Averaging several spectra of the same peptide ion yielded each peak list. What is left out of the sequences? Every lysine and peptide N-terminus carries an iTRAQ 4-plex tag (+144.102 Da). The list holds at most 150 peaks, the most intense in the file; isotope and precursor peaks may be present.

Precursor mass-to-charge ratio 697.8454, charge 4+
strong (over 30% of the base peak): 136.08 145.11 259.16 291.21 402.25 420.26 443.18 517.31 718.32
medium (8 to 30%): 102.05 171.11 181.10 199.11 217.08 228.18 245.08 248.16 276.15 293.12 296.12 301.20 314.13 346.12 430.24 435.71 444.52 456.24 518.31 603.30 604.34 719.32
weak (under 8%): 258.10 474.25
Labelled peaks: 291.21 y1 +K, 420.26 y2 +E, 517.31 y3 +P, 259.16 y3++, 604.34 y4 +S, 276.15 b1 +M, 474.25 b3 +PT, 603.30 b4 +E, 718.32 b5 +D, 402.25 y2-H2O, 456.24 b3-H2O, 248.16 a1, 171.11 int. PT-CO, 181.10 int. PT-H2O, 199.11 int. PT, 217.08 int. TD, 245.08 int. ED, 293.12 int. YE, 296.12 int. DPT-H2O, 314.13 int. DPT, 346.12 int. TED, 443.18 int. PTED, 102.05 E immonium, 136.08 Y immonium, 145.11 whole tag, 518.31 y3 isotope, 719.32 b5 isotope
Candidates, best first:
* MPTEDPTDEALKEFYESPEK (prob. 90%)
Modifications: only the fixed ones; Calculated mass: 2787.3526 Da; Intensity explained: 93%; Backbone bonds with an ion: 8 of 19; Stretches of unproven order: P2-T3, P6-E16

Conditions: The sample material stems from Arabidopsis thaliana. Note that fragmentation was by HCD.